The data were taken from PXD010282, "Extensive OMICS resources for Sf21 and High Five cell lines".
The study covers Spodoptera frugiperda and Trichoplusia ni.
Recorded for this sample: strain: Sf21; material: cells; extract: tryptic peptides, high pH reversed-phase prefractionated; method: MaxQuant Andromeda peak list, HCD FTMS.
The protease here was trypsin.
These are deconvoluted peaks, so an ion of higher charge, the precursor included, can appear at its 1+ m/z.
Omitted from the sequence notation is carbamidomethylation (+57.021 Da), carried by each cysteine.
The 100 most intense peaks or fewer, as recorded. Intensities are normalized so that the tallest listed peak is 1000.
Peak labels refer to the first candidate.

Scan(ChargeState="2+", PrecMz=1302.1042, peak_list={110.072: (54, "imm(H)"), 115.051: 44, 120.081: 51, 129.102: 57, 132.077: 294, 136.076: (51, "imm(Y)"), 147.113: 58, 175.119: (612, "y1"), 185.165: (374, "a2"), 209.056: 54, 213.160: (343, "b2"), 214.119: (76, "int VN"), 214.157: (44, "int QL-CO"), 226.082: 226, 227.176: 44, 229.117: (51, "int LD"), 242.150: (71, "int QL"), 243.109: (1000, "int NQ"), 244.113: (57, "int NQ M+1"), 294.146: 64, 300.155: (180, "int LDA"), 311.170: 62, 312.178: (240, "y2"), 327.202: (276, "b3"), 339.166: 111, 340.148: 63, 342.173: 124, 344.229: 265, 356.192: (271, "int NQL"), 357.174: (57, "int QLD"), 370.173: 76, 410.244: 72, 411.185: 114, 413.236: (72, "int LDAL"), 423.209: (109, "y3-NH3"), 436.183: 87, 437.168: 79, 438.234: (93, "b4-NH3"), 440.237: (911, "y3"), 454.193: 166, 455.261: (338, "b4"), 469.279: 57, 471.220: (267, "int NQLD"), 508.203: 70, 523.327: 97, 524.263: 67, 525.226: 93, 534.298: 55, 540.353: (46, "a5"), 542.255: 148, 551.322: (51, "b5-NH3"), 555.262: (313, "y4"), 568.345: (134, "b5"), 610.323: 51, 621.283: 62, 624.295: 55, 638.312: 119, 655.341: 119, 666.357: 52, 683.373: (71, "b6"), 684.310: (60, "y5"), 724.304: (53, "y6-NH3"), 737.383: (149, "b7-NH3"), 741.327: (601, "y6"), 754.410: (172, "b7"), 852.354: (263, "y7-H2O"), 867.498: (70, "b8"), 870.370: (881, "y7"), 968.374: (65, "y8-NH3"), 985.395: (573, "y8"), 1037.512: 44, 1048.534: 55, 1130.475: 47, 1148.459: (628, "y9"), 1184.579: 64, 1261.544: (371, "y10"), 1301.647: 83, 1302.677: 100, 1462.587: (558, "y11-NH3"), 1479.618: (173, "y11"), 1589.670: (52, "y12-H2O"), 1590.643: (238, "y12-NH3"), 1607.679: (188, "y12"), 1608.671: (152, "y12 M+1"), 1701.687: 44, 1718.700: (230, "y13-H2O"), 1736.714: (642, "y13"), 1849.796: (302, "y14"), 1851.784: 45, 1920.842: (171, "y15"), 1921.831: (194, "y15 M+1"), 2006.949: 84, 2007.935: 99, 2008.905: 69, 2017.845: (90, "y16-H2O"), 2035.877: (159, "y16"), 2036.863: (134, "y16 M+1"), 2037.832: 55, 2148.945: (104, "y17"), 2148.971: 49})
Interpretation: LVNQLDALEQW(diox)LYDEGEDQHR, probability 90%
Molecular formula: C112H167N31O41; Bonds covered: 19 of 20; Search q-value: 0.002; Measured neutral mass: 2602.194 Da